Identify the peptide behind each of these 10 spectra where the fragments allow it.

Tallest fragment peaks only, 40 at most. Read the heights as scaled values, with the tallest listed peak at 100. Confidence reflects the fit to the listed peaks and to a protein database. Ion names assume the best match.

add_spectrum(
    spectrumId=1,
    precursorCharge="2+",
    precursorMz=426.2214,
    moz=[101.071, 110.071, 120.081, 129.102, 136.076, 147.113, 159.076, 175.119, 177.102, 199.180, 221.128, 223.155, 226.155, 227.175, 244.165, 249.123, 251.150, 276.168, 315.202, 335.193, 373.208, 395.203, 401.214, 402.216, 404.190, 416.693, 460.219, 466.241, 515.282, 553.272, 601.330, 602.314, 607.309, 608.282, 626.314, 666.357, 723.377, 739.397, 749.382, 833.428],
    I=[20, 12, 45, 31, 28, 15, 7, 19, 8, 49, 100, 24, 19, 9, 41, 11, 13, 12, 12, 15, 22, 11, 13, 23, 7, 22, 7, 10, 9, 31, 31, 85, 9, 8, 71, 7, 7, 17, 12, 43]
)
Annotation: y_1 +K = 147.113 | y_2 +P = 244.165 | y_3 +A = 315.202 | y_5 +AE = 515.282 | y_6 +S = 602.314 | y_7 +F = 749.382 | b_2 +TF = 249.123 | y_1-H2O = 129.102 | y_2-H2O = 226.155 | a_2 = 221.128 | immonium F = 120.081
Call: TFSAEAPK picked at isotope +1
Est. probability: 99%
Bonds covered: 6 of 7
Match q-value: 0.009

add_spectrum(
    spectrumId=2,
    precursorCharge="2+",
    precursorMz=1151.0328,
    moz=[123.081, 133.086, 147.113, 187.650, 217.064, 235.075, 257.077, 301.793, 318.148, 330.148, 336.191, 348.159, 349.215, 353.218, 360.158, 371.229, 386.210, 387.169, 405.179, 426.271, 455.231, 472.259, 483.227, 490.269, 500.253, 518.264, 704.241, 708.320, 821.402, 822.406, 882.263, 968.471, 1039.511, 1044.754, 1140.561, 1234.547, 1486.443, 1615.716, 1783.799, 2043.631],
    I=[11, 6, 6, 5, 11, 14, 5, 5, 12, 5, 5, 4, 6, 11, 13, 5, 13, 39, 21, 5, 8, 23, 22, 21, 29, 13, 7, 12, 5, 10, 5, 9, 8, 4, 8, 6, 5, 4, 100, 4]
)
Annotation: y_1 +K = 147.113 | y_5 = 708.320 | y_6 +I = 821.402 | y_7 +F = 968.471 | y_8 +A = 1039.511 | y_9 +T = 1140.561 | y_14 = 1615.716 | y_16 +PA = 1783.799 | b_3 +GLM[Oxidation] = 318.148 | b_4 +S = 405.179 | b_5 +L = 518.264 | b_4-H2O = 387.169 | b_5-H2O = 500.253 | a_5 = 490.269 | int. M[Oxidation]S-H2O = 217.064 | int. M[Oxidation]S = 235.075 | int. LM[Oxidation]S-H2O = 330.148 | int. LM[Oxidation]S = 348.159
Call: GLM[Oxidation]SLPADGSESTAFIEDW[Dioxidation]VK
Est. probability: 85%
Bonds covered: 10 of 20
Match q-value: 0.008

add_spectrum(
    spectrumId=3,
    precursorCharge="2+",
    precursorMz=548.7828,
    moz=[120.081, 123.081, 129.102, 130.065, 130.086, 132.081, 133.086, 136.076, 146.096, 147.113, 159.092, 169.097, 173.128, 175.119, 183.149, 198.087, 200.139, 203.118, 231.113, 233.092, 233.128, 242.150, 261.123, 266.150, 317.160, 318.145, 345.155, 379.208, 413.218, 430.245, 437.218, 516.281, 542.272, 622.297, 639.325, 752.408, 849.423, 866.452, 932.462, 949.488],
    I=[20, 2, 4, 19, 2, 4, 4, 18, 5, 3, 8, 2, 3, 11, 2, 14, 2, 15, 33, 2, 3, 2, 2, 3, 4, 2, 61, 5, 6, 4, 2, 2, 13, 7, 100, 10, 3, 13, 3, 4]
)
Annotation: y_1 +R = 175.119 | y_3 +GF = 379.208 | y_4 +Y = 542.272 | y_5 +P = 639.325 | y_6 +L = 752.408 | y_7 +N = 866.452 | b_2 +[Delta:H(2)C(2)]-FG = 231.113 | b_3 +N = 345.155 | y_5-NH3 = 622.297 | y_7-NH3 = 849.423 | a_1 = 146.096 | a_2 = 203.118 | a_3 = 317.160 | int. PY-CO = 233.128 | int. PY = 261.123 | int. PYG = 318.145 | immonium F = 120.081 | immonium Y = 136.076
Call: [Delta:H(2)C(2)]-FGNLPYGFR
Est. probability: 30%

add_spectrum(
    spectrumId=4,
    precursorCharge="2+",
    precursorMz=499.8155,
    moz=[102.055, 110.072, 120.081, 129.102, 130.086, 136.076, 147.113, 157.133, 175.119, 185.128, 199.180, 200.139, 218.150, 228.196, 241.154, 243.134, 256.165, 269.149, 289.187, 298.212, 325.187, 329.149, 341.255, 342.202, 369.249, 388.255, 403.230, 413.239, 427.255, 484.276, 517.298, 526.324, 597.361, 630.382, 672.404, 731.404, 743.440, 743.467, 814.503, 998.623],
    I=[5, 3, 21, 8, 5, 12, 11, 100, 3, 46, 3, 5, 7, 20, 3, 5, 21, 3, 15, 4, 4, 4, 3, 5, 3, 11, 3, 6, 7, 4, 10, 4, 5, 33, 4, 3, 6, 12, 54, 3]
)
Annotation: y_1 +K = 147.113 | y_2 +A = 218.150 | y_3 +A = 289.187 | y_4 +V = 388.255 | y_5 +E = 517.298 | y_6 +L = 630.382 | y_7 +I = 743.467 | y_8 +A = 814.503 | b_2 +AI = 185.128 | b_3 +A = 256.165 | b_4 +I = 369.249 | y_1-H2O = 129.102 | y_1-NH3 = 130.086 | y_2-H2O = 200.139 | a_2 = 157.133 | a_4 = 341.255 | p = 998.623 | int. LE = 243.134 | int. IAI = 298.212 | int. LEV = 342.202 | int. LEVA = 413.239 | int. AILE = 427.255 | immonium E = 102.055
Call: AIAILEVAAK
Est. probability: 99%
Bonds covered: 8 of 9
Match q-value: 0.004

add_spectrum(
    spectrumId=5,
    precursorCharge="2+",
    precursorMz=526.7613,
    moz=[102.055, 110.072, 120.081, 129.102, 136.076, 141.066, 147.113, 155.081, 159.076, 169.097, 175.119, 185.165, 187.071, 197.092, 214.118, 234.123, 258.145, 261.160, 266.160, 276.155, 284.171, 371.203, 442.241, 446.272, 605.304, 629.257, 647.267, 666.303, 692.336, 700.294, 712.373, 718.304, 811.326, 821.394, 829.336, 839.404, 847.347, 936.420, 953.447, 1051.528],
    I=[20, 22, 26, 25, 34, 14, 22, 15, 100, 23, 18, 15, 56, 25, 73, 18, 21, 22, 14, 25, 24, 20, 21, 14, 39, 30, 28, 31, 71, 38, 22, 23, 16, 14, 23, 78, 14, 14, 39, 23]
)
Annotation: y_1 +K = 147.113 | y_2 +H = 284.171 | y_3 +S = 371.203 | y_4 +A = 442.241 | y_5 +Y = 605.304 | y_6 +S = 692.336 | y_7 +F = 839.404 | y_8 +N = 953.447 | b_2 +VN = 214.118 | y_1-H2O = 129.102 | y_2-H2O = 266.160 | y_7-H2O = 821.394 | y_8-NH3 = 936.420 | b_2-NH3 = 197.092 | int. AS-H2O = 141.066 | int. AS = 159.076 | immonium H = 110.072 | immonium F = 120.081 | immonium Y = 136.076
Call: VNFSYASHK
Est. probability: 99%
Bonds covered: 8 of 8
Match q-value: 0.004

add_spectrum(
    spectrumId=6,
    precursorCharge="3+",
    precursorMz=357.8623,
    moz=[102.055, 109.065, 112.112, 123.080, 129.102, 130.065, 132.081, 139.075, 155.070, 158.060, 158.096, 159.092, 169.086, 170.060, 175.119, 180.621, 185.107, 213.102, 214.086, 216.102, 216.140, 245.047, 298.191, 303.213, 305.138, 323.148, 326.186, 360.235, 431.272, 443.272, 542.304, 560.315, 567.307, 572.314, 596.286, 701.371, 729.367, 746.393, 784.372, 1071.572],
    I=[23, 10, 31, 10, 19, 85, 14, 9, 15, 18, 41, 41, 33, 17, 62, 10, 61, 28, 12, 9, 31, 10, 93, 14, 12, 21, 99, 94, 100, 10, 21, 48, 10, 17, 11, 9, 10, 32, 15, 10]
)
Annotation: y_1 +R = 175.119 | y_2 +K = 303.213 | y_3 +G = 360.235 | y_3²⁺ = 180.621 | y_4 +A = 431.272 | y_4²⁺ = 216.140 | y_5 +E = 560.315 | y_6 +W = 746.393 | b_2 +[Delta:H(2)C(2)]-IW = 326.186 | y_5-H2O = 542.304 | y_6-NH3 = 729.367 | a_1 = 112.112 | a_2 = 298.191 | p = 1071.572 | immonium E = 102.055 | immonium W = 159.092
Call: [Delta:H(2)C(2)]-IWWEAGKR
Est. probability: 85%
Bonds covered: 6 of 7
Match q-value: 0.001

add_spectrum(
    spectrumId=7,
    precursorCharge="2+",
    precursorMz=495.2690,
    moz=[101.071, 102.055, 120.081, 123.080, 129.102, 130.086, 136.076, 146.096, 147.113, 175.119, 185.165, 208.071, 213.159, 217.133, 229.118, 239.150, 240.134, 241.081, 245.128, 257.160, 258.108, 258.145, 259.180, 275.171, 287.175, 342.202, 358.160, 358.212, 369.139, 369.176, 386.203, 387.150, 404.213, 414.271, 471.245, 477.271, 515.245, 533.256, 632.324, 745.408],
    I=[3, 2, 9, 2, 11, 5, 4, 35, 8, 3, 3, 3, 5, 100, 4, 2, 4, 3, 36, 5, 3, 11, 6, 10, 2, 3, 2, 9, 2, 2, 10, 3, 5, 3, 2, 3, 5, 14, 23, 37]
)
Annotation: y_1 +K = 147.113 | y_2 +Q = 275.171 | y_3 +E = 404.213 | y_4 +E = 533.256 | y_5 +V = 632.324 | y_6 +L = 745.408 | b_2 +[Delta:H(2)C(2)]-AF = 245.128 | b_3 +L = 358.212 | y_1-H2O = 129.102 | y_1-NH3 = 130.086 | y_2-H2O = 257.160 | y_2-NH3 = 258.145 | y_3-H2O = 386.203 | y_4-H2O = 515.245 | a_2 = 217.133 | int. LV-CO = 185.165 | int. LV = 213.159 | int. VE = 229.118 | int. EQ = 258.108 | int. LVE = 342.202 | int. VEE = 358.160 | int. EEQ-H2O = 369.139 | int. EEQ = 387.150 | int. LVEE = 471.245 | immonium Q = 101.071 | immonium E = 102.055 | immonium F = 120.081
Call: [Delta:H(2)C(2)]-AFLVEEQK
Est. probability: 85%
Bonds covered: 6 of 7
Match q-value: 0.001

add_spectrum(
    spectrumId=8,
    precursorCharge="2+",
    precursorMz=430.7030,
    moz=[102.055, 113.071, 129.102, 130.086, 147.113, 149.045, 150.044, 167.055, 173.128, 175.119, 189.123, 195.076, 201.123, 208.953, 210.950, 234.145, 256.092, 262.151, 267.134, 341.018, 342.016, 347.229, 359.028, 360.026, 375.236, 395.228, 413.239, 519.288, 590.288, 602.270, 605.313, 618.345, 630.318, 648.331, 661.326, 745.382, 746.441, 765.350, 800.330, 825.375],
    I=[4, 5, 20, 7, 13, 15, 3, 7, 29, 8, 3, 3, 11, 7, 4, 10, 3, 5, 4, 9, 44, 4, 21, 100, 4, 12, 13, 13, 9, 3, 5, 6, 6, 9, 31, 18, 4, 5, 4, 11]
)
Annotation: y_1 +K = 147.113 | y_2 +S = 234.145 | y_3 +L = 347.229 | y_5 +EE = 605.313 | b_2 +[Delta:H(2)C(2)]-ND = 256.092 | y_1-H2O = 129.102 | y_1-NH3 = 130.086 | a_1 = 113.071 | immonium E = 102.055
Call: [Delta:H(2)C(2)]-NDEELSK
Est. probability: 40%

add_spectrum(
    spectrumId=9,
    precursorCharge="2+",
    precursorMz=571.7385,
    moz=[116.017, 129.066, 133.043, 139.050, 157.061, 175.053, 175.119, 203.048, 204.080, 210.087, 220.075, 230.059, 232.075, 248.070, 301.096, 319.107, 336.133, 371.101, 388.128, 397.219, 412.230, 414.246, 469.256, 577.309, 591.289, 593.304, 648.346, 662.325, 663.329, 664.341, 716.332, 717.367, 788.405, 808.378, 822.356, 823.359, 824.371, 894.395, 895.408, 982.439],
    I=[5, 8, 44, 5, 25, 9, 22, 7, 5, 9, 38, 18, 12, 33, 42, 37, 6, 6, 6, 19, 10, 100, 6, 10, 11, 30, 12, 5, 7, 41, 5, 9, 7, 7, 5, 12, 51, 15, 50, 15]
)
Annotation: -
Call: no confident match

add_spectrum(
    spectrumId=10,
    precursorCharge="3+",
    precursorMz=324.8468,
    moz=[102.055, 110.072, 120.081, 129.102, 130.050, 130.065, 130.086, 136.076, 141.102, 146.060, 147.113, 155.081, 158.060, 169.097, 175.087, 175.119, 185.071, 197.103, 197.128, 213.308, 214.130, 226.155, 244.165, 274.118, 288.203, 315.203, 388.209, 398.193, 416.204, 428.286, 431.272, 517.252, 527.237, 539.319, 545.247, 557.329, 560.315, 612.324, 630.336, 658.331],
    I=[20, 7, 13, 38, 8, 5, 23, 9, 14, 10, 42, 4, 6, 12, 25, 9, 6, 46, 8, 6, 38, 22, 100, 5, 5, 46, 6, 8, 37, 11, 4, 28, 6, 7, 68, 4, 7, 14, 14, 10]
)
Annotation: y_1 +K = 147.113 | y_2 +P = 244.165 | y_3 +A = 315.203 | y_4 +L = 428.286 | y_5 +E = 557.329 | b_2 +GR = 214.130 | b_3 +W[Oxidation] = 416.204 | b_4 +E = 545.247 | b_5 +L = 658.331 | y_1-H2O = 129.102 | y_1-NH3 = 130.086 | y_2-H2O = 226.155 | y_5-H2O = 539.319 | b_2-NH3 = 197.103 | b_3-H2O = 398.193 | b_4-H2O = 527.237 | a_3 = 388.209 | a_4 = 517.252 | a_5 = 630.336 | int. AP-CO = 141.102 | int. AP = 169.097 | immonium E = 102.055
Call: GRW[Oxidation]ELAPK
Est. probability: 90%
Bonds covered: 6 of 7
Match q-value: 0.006

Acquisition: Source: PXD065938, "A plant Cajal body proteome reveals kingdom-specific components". The sample was prepared from Nicotiana benthamiana. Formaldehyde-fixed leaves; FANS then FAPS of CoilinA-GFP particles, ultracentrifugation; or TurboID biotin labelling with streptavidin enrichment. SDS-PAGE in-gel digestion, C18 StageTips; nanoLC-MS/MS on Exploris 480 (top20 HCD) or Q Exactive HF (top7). Cleaved with trypsin. Fragment peaks have been charge-reduced to 1+ wherever their charge could be determined.